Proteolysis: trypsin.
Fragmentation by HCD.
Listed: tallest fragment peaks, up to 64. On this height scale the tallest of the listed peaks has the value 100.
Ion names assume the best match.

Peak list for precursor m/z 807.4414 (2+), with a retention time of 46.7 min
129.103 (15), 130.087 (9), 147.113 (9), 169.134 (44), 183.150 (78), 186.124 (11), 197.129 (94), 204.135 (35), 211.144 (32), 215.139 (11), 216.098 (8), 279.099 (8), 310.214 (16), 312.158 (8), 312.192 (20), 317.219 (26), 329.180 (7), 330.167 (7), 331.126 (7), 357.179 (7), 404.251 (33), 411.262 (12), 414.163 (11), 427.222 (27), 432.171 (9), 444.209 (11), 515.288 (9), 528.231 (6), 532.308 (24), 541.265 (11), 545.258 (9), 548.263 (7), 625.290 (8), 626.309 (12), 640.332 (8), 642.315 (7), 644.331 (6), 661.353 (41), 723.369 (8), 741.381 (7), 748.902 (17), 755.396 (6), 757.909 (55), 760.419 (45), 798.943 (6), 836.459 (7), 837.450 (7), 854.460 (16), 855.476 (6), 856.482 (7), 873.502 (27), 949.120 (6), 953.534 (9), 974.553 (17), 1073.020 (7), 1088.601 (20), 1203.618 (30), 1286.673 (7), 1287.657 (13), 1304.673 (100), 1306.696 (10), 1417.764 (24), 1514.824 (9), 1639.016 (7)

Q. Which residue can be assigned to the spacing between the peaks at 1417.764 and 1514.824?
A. The peaks are 97.060 apart, matching proline (P) with residue mass 97.053.

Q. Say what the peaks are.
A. 147.113 -> y1+ +K; 204.135 -> y2+ +G; 317.219 -> y3+ +L; 404.251 -> y4+ +S; 532.308 -> y5+ +Q; 661.353 -> y6+ +E; 760.419 -> y7+ +V; 873.502 -> y8+ +I; 974.553 -> y9+ +T; 1088.601 -> y10+ +N; 1203.618 -> y11+ +D; 1304.673 -> y12+ +T; 1417.764 -> y13+ +I; 1514.824 -> y14+ +P; 757.909 -> y14++; 197.129 -> b2+ +VP; 310.214 -> b3+ +I; 411.262 -> b4+ +T; 640.332 -> b6+ +DN; 741.381 -> b7+ +T; 854.460 -> b8+ +I; 953.534 -> b9+ +V; 129.103 -> y1-H2O+; 130.087 -> y1-NH3+; 186.124 -> y2-H2O+; 515.288 -> y5-NH3+; 644.331 -> y6-NH3+; 856.482 -> y8-NH3+; 1286.673 -> y12-H2O+; 1287.657 -> y12-NH3+; 748.902 -> y14-H2O++; 723.369 -> b7-H2O+; 836.459 -> b8-H2O+; 169.134 -> a2+; 183.150 -> int PI-CO; 211.144 -> int PI; 215.139 -> int IT; 216.098 -> int NT; 312.158 -> int ITD-H2O; 312.192 -> int PIT; 329.180 -> int NTI; 330.167 -> int ITD; 331.126 -> int TDN; 357.179 -> int VEQ; 427.222 -> int PITD; 432.171 -> int TDNT; 444.209 -> int ITDN; 541.265 -> int PITDN; 642.315 -> int PITDNT

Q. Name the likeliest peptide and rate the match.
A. VPITDNTIVEQSLGK (99%)